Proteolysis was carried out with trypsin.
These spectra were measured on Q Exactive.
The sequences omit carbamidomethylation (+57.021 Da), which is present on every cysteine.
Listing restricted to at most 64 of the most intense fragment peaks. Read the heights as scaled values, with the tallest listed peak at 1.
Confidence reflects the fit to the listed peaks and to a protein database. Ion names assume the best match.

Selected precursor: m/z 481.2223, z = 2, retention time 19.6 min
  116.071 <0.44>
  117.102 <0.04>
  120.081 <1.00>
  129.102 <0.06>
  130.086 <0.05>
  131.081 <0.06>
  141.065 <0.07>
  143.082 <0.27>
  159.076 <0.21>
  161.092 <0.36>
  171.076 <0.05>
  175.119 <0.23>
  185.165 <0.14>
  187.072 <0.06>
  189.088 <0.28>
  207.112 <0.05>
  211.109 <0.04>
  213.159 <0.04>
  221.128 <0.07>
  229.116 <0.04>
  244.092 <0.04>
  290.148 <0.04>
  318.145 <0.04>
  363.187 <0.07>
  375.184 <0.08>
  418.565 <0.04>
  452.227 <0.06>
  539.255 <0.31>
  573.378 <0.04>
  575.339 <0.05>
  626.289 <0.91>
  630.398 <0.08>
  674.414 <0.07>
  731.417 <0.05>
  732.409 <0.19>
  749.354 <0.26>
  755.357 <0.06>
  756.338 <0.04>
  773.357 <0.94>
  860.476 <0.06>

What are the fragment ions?
120.08 immonium F
161.09 a2
171.08 b2-H2O
175.12 y1
189.09 b2
318.15 b3-H2O
452.23 y3
539.26 y4
626.29 y5
755.36 y6-H2O
756.34 y6-NH3
773.36 y6

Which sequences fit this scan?
STFSSNYR
Estimated confidence: 0.99

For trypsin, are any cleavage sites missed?
Zero missed sites.

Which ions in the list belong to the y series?
y1, y3, y4, y5 and y6.

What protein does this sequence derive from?
IF rod domain-containing protein (A0A8C0TP15), residues 7 to 14; number of other genes with the same peptide: 1.